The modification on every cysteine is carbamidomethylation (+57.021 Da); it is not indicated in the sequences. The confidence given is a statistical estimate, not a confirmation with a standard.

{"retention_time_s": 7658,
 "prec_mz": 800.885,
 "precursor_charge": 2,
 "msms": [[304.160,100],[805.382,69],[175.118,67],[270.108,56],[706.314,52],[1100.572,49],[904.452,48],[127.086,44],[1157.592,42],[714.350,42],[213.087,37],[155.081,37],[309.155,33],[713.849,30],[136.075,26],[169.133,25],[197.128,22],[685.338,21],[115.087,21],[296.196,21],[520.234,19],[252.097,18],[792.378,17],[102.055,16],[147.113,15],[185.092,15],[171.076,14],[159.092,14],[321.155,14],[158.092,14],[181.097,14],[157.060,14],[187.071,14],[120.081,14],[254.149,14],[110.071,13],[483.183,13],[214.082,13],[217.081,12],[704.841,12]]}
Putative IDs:
- SSGPDGPVVVWTDER (firm, 99%)
Mods: none; Bonds covered: 10 of 14; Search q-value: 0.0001; Measured neutral mass: 1599.755 Da; Order not shown by the fragments: P4-D5, P7-V8, T12-D13
Assigned peaks:
102.055 → imm E
127.086 → GP-28 internal
155.081 → GP internal
157.060 → b2-18
158.092 → y1-17
159.092 → imm W
169.133 → PV-28 internal
175.118 → y1
185.092 → PD-28 internal
197.128 → PV internal
213.087 → PD internal
214.082 → b3-18
217.081 → TD internal
254.149 → GPV internal
270.108 → GPD internal
296.196 → PVV internal
304.160 → y2
483.183 → b6-18
520.234 → y4
685.338 → y12(2+)
704.841 → y13-18(2+)
706.314 → y5
713.849 → y13(2+)
714.350 → y13(2+) M+1
805.382 → y6
904.452 → y7
1100.572 → y9
1157.592 → y10

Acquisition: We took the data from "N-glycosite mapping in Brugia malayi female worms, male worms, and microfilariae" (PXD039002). Sample species: Brugia malayi. Protease: trypsin. Spectra from Q Exactive.